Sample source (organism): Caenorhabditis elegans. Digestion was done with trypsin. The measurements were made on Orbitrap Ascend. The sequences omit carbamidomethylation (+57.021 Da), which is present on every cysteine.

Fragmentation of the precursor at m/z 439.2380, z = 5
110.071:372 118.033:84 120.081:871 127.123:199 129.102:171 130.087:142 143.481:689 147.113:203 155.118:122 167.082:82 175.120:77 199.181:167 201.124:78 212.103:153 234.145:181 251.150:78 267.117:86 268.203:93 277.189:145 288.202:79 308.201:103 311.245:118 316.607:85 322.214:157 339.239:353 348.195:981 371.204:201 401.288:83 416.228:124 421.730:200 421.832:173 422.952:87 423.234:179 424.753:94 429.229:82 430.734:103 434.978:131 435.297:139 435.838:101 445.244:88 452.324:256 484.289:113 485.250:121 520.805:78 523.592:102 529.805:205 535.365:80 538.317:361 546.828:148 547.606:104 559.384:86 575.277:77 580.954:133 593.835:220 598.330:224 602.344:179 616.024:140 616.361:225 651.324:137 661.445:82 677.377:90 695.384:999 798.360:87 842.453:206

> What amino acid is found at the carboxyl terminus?
Lysine, K.

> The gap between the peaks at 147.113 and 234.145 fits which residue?
Observed 87.032, residue mass 87.032, matched to serine (S).

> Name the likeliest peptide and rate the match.
(+26)-KLALTASHINQM(ox)FPNIHSK [probable]

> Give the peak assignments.
695.384,y6
348.195,y6(2+)
120.081,F immonium
110.071,H immonium
538.317,b10(2+)
339.239,b3
452.324,b4
598.330,y5
593.835,b11-NH3(2+)
842.453,y7
529.805,b10-NH3(2+)
147.113,y1
371.204,y3
421.730,y7(2+)
127.123,a1
234.145,y2
602.344,b11(2+)
129.102,y1-H2O
322.214,b3-NH3
212.103,internal PN
277.189,b5(2+)
130.087,y1-NH3
435.297,b4-NH3
580.954,y15(3+)
155.118,b1
311.245,a3
484.289,y4
523.592,y13(3+)
435.838,prec-NH3(5+)
424.753,b8(2+)
268.203,b2
677.377,y6-H2O
535.365,b5-H2O
251.150,internal HI